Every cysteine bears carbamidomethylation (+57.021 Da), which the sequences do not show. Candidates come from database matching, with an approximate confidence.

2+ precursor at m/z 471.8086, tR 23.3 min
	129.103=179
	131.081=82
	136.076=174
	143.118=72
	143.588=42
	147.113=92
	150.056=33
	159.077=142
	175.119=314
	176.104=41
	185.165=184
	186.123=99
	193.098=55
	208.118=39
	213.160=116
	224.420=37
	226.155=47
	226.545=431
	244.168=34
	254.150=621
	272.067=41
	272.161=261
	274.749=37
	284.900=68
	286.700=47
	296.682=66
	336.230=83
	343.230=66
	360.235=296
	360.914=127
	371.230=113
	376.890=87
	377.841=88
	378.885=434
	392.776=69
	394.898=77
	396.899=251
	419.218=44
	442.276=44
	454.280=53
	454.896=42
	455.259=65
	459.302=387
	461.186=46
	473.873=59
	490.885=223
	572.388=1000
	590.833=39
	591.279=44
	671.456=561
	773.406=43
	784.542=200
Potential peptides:
* GTLVLVGKR	fairly confident, 85%
* GTLVIVGKR	doubtful, 15%
Modifications: none
Chemical formula: C42H79N13O11
Theoretical neutral mass: 941.6022 Da
Error: +0.5 ppm
Intensity explained: 59%
Backbone bonds with an ion: 6 of 8
Stretches of unproven order: G1-T2, G7-K8
Identified fragments for the first candidate:
131.08,a2
159.08,b2
175.12,y1
185.17,internal-LV-CO
186.12,internal-GK
213.16,internal-LV
244.17,a3
254.15,b3-H2O
272.16,b3
286.70,y5^2
336.23,y6^2
360.24,y3
371.23,b4
392.78,y7^2
442.28,y4-NH3
459.30,y4
572.39,y5
671.46,y6
784.54,y7

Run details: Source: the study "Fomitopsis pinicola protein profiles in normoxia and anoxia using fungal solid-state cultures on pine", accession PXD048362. Source organism: Fomitopsis pinicola. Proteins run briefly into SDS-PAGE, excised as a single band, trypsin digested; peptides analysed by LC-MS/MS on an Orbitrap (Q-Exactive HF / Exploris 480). Proteins were proteolysed with trypsin. Mass spectrometer used: Orbitrap Exploris 480.